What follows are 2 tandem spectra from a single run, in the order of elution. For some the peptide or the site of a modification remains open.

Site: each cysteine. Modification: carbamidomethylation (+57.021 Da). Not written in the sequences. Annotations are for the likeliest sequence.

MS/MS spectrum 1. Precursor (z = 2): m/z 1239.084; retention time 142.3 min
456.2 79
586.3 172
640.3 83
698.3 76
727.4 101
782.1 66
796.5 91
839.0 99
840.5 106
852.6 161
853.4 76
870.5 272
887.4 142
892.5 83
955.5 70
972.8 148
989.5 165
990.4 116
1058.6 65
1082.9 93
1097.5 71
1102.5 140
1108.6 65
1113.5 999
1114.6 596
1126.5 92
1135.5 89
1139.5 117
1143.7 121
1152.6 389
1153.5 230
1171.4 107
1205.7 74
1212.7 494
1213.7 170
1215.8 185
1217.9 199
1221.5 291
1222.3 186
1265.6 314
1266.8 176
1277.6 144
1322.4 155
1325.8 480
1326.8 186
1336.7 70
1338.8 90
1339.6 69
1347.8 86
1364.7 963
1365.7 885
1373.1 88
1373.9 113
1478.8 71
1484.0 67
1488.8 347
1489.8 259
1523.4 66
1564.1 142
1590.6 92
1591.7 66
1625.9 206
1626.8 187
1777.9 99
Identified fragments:
ion	m/z
y5	586.3
y7 +WD	887.4
y9 +PE	1113.5
y10 +V	1212.7
y11 +I	1325.8
y12 +Y	1488.8
y13 +H	1625.9
b6	852.6
b7 +H	989.5
b8 +Y	1152.6
b9 +I	1265.6
b10 +V	1364.7
y7-NH3	870.5
b3-H2O	456.2
b8-NH3	1135.5
b17-H2O 2+	1108.6
a10	1336.7
b6 isotope	853.4
b7 isotope	990.4
y9 isotope	1114.6
b8 isotope	1153.5
y10 isotope	1213.7
b9 isotope	1266.8
y11 isotope	1326.8
b10 isotope	1365.7
y12 isotope	1489.8
y13 isotope	1626.8
Matches:
1. [+26.0157]-WFNTNYHYIVPEWDNVEPK (confidence 35%)
2. anything else (confidence 65%)

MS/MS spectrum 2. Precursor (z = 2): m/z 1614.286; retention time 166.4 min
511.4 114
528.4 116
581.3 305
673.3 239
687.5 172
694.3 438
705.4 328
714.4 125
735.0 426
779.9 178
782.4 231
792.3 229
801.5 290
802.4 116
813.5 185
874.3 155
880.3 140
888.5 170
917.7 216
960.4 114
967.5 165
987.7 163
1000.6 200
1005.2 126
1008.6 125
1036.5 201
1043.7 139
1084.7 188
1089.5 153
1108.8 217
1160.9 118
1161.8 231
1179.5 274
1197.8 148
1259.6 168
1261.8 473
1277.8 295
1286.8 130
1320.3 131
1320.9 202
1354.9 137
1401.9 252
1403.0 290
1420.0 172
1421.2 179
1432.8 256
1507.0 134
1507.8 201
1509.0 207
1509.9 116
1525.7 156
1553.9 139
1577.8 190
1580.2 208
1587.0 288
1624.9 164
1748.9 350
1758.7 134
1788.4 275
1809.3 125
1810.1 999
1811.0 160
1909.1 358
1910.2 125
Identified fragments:
ion	m/z
y7	705.4
y9 +VI	917.7
y11 +GD	1089.5
y13 +VA	1259.6
y15 +TF	1507.8
b9	1005.2
y8-NH3	801.5
b8-H2O	888.5
y8-NH3 isotope	802.4
Matches:
1. NVDVDAYEVGQEVSVDTFVAGDVIDVTGVSK at M+1 (confidence 50%)
2. anything else (confidence 50%)

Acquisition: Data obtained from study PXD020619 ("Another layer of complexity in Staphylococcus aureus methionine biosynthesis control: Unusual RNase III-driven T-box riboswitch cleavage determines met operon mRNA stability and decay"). The sample under study is from Staphylococcus aureus subsp. aureus str. Newman. Cleaved with trypsin. Fragmentation was done with CID. Fragment m/z values are accurate only to about 0.5.